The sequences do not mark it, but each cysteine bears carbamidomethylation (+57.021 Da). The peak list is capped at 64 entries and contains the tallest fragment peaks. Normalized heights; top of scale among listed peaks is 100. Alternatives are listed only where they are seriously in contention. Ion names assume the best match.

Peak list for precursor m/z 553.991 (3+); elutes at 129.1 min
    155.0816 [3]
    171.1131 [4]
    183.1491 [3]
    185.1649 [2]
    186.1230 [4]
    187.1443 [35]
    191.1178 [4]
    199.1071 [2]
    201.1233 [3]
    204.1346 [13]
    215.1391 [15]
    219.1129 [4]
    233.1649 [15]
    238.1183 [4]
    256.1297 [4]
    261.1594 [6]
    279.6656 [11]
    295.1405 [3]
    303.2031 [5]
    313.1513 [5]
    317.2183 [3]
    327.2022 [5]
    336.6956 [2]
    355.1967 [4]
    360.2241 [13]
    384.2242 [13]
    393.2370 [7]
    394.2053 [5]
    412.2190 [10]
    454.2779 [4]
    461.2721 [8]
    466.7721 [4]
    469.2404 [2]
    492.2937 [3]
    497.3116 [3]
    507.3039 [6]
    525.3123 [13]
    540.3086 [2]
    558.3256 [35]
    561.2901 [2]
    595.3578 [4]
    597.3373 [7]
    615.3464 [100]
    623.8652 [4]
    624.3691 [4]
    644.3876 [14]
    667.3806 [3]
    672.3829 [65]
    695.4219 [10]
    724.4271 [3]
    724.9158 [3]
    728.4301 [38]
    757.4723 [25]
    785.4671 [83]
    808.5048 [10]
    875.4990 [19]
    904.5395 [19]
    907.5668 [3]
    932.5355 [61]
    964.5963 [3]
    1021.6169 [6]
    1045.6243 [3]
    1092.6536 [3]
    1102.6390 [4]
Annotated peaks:
204.1346: y2
303.2031: y3
360.2241: y4
461.2721: y5
558.3256: y6
279.6656: y6^2+
615.3464: y7
728.4301: y8
875.4990: y9
525.3123: b5
672.3829: b6
336.6956: b6^2+
785.4671: b7
393.2370: b7^2+
932.5355: b8
466.7721: b8^2+
1045.6243: b9
1102.6390: b10
186.1230: y2-H2O
540.3086: y6-H2O
597.3373: y7-H2O
507.3039: b5-H2O
644.3876: a6
757.4723: a7
904.5395: a8
155.0816: internal GP
171.1131: internal LG
199.1071: internal PT
233.1649: internal FL-CO
238.1183: internal GPT-H2O
256.1297: internal GPT
261.1594: internal FL
313.1513: internal GPTG
355.1967: internal PTGV
412.2190: internal PTGVG
Peptide: RPIASFLFLGPTGVGK 99%
Formula: C79H126N20O19
Monoisotopic mass: 1658.9508 Da
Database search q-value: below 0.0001
Protein: Chaperone protein ClpB (clpB, O67588)
Location: 717-732
Order not fixed by the main ion series: R1-S5, G15-K16
Looks chimeric with: TILSGPAGGVIGALHLGK/3 at m/z 554.33, with b2 215.1391, y3 317.2183, y4 454.2779, y7 695.4219, y8 808.5048, y9 907.5668, y10 964.5963, y11 1021.6169, y12 1092.6536

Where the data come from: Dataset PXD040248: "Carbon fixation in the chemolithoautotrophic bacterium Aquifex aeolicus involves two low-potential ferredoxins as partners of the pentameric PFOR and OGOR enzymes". The biological source of the sample is Aquifex aeolicus. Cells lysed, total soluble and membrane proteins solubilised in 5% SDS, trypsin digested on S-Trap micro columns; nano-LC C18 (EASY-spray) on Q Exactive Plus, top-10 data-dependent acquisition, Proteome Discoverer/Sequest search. Conditions of this sample: strain: VF5; material: cells; medium: SME mineral medium with thiosulfate under H2/CO2; time: late exponential phase; extract: total protein extract (5% SDS), S-Trap digestion. Digestion: trypsin. MS/MS fragmentation: HCD.